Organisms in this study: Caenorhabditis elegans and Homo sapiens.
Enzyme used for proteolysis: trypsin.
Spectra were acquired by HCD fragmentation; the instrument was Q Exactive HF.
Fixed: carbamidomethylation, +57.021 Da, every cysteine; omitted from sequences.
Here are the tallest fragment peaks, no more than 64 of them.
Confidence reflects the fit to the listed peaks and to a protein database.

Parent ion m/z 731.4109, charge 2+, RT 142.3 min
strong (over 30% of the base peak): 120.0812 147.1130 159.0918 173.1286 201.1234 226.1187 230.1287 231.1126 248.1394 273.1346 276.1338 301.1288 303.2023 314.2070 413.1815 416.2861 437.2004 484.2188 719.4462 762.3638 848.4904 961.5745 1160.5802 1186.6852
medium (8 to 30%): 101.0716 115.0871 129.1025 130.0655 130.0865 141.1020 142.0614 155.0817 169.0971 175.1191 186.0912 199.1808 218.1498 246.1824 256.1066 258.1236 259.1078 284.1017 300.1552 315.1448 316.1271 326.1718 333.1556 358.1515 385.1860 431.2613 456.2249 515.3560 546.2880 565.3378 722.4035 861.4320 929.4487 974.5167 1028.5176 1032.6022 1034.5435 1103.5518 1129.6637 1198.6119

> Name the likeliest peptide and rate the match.
QFGPALEGFVLGVK [0.99]

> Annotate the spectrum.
{"248.1394": "a2", "848.4904": "y8", "303.2023": "y3", "719.4462": "y7", "147.1130": "y1", "416.2861": "y4", "413.1815": "b4-NH3", "1186.6852": "y12", "961.5745": "y9", "484.2188": "b5-NH3", "120.0812": "immonium F", "226.1187": "internal GPA", "276.1338": "b2", "258.1236": "b2-H2O", "259.1078": "b2-NH3", "129.1025": "y1-H2O", "722.4035": "precursor-H2O^2", "130.0865": "y1-NH3", "169.0971": "internal PA", "1032.6022": "y10", "1129.6637": "y11", "333.1556": "b3", "316.1271": "b3-NH3", "515.3560": "y5", "141.1020": "internal PA-CO", "155.0817": "internal GP", "929.4487": "b9-H2O", "1028.5176": "b10-H2O", "565.3378": "y11^2", "300.1552": "internal LEG", "246.1824": "y2", "101.0716": "a1", "315.1448": "b3-H2O"}
Probable co-eluting peptide: NWGELVPIDMMR, charge 2, m/z 730.86; its peaks: y1 175.1191, b2 301.1288, b3 358.1515, y3 437.2004, y6 762.3638, y7 861.4320, y8 974.5167, y10 1160.5802